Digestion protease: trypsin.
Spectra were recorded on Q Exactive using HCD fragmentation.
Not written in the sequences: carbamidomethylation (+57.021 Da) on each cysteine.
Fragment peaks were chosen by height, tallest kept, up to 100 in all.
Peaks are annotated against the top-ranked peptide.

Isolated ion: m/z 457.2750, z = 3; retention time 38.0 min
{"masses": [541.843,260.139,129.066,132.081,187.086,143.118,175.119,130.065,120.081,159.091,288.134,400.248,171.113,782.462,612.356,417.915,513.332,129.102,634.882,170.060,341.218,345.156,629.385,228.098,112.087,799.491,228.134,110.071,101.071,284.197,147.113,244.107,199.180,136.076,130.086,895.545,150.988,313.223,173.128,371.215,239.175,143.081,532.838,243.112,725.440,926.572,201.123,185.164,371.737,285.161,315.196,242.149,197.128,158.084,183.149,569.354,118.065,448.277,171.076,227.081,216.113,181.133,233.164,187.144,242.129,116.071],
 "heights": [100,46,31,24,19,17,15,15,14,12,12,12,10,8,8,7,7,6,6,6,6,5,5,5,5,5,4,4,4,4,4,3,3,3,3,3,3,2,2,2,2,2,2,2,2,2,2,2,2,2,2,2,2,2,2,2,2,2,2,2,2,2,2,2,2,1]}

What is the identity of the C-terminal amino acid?
Arginine (R)

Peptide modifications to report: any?
Modifications to report: none.

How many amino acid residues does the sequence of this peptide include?
Residues: 13.

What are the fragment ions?
y1 +R (175.119), y6 (629.385), y6^2+ (315.196), y7^2+ +L (371.737), y8 +G (799.491), y8^2+ (400.248), y10^2+ +II (513.332), y11^2+ +G (541.843), y12^2+ +W (634.882), b2 +TW (288.134), b3 +G (345.156), y3-NH3 (371.215), y6-NH3 (612.356), y7-NH3 (725.440), y8-NH3 (782.462), y9-NH3 (895.545), y9-NH3^2+ (448.277), a2 (260.139), GA-CO internal (101.071), GA internal (129.066), GI-CO internal (143.118), GI internal (171.113), WG-CO internal (216.113), GLG internal (228.134), LGA internal (242.149), WG internal (244.107), GII internal (284.197), GIIG internal (341.218), imm. R-NH3 (112.087), imm. W (159.091)

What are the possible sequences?
TWGIIGLGAIGRR (prob. 0.99)

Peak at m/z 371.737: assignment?
The annotation at m/z 371.737 is y7^2+, which stands for the last 7 residues (LGAIGRR), charge 2+.

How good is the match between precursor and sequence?
Expected m/z 457.2736; deviation +3.0 ppm.

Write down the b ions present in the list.
b2 and b3.

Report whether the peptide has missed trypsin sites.
After R12; 1 in total.